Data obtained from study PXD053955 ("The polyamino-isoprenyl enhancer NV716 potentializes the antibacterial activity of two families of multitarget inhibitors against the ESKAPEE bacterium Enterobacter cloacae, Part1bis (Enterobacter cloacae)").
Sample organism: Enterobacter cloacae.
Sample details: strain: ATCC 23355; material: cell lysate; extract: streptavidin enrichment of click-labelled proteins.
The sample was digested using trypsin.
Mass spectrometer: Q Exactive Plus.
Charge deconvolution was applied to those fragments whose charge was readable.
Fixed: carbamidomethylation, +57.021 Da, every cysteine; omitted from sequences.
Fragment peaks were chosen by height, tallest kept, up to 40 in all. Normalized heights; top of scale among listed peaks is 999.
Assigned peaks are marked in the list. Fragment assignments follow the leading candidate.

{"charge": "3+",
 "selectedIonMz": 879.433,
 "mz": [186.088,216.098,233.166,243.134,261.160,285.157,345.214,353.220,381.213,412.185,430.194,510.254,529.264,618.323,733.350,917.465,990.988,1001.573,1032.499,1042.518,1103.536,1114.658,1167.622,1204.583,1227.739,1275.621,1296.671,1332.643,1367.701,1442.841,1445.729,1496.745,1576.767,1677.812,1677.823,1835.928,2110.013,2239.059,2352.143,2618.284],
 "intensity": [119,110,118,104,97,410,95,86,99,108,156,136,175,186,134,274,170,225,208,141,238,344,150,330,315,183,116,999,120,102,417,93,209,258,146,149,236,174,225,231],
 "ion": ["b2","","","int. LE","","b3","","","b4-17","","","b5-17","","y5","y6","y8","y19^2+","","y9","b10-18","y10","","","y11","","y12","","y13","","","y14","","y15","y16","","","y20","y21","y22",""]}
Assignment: QGVLEEFGVTMIGATADAIDKAEDR, 99%
Elemental formula: C112H182N30O41S
Monoisotopic mass: 2635.2799 Da
Bond coverage: 16 of 24
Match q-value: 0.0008
Measured neutral mass: 2635.277 Da
Residues the ladder does not order: Q1-G2, F7-V9, A18-I19, K21-R25